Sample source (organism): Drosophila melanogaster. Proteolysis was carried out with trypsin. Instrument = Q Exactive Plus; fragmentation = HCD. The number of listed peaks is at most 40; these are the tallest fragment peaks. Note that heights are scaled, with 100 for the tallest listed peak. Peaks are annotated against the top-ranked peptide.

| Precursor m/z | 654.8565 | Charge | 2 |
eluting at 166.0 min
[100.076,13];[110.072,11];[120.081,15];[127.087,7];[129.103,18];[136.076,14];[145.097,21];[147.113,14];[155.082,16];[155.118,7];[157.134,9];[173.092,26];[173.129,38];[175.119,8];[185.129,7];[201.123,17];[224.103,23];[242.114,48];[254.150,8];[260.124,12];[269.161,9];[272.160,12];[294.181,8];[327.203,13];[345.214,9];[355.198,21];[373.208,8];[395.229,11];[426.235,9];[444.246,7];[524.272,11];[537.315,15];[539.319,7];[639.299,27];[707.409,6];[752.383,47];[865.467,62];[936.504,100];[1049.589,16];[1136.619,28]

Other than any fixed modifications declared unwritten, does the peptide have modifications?
None to report.

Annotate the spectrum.
147.113 y(1)
294.181 y(2)
395.229 y(3)
524.272 y(4)
639.299 y(5)
752.383 y(6)
865.467 y(7)
936.504 y(8)
1049.589 y(9)
1136.619 y(10)
173.092 b(2)
260.124 b(3)
373.208 b(4)
444.246 b(5)
129.103 y(1)-H2O
155.082 b(2)-H2O
242.114 b(3)-H2O
355.198 b(4)-H2O
426.235 b(5)-H2O
539.319 b(6)-H2O
145.097 a(2)
345.214 a(4)
157.134 int IA-CO
173.129 int SI-CO
185.129 int IA
201.123 int SI
254.150 int SIA-H2O
272.160 int SIA
120.081 immonium F

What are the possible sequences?
ATSIALLDETFK
Match probability: 0.99

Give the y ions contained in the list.
y1, y2, y3, y4, y5, y6, y7, y8, y9 and y10.

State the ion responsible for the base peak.
mz=936.504; ion=y(8); description=the last 8 residues (ALLDETFK), charge 1+

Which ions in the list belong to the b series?
b2, b3, b4 and b5.

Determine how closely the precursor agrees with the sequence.
That is an error of +0.9 ppm, since the calculated m/z is 654.8559.